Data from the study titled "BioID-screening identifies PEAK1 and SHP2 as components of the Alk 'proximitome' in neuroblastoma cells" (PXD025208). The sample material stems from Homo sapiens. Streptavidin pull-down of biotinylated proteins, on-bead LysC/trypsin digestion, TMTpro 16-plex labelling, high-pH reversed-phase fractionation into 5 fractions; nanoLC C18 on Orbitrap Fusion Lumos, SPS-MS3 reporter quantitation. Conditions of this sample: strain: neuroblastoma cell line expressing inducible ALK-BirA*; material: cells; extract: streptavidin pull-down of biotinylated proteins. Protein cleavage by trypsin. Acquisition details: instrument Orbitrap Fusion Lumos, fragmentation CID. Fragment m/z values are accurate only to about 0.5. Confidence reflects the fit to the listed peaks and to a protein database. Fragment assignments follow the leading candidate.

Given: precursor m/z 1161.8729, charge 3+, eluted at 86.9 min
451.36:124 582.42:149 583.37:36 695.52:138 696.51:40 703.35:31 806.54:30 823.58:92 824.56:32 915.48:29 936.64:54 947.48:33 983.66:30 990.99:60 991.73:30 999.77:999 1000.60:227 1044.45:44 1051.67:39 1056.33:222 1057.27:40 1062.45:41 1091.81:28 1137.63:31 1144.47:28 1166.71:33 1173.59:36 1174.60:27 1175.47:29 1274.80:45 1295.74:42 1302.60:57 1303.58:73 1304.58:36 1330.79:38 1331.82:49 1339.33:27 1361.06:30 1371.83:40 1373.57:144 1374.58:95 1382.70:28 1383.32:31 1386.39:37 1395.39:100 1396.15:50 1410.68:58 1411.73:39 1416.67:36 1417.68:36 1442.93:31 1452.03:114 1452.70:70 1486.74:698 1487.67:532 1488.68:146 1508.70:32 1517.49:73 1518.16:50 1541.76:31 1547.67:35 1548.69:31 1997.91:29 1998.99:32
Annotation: {"y1 +K[+304.2071]": 451.36, "y2 +M": 582.42, "y3 +L": 695.52, "y4 +Q": 823.58, "y5 +L": 936.64, "y6 +D": 1051.67, "y7 +D": 1166.71, "y8 +E": 1295.74, "y9 +D": 1410.68, "y10 +M": 1541.76, "y14": 1997.91, "y14²⁺": 999.77, "y15²⁺ +L": 1056.33, "y16²⁺ +A": 1091.81, "b7": 915.48, "b8 +E": 1044.45, "b9 +E": 1173.59, "b10 +E": 1302.60, "b11 +A": 1373.57, "b12 +L": 1486.74, "b21²⁺": 1274.80, "b23²⁺ +LQ": 1395.39, "b24²⁺ +L": 1452.03, "y4-NH3": 806.54, "y2+i": 583.37, "y3+i": 696.51, "y4+i": 824.56, "b9+i": 1174.60, "b11+i": 1374.58, "y9+i": 1411.73, "b12+i": 1487.67, "y14+i": 1998.99}
First choice: IEREEEEEEEALPLDMMDEDDLQLMK[+304.2071]
How sure: almost certain, 99%
Molecular formula: C139[13C]7H236N32[15N]2O57S3
Precursor error: +0.5 ppm
Share of listed intensity explained: 73%
Cleavages seen: 16 of 25
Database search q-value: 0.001
Organism: Homo sapiens
Residues the ladder does not order: I1-E7, P13-M16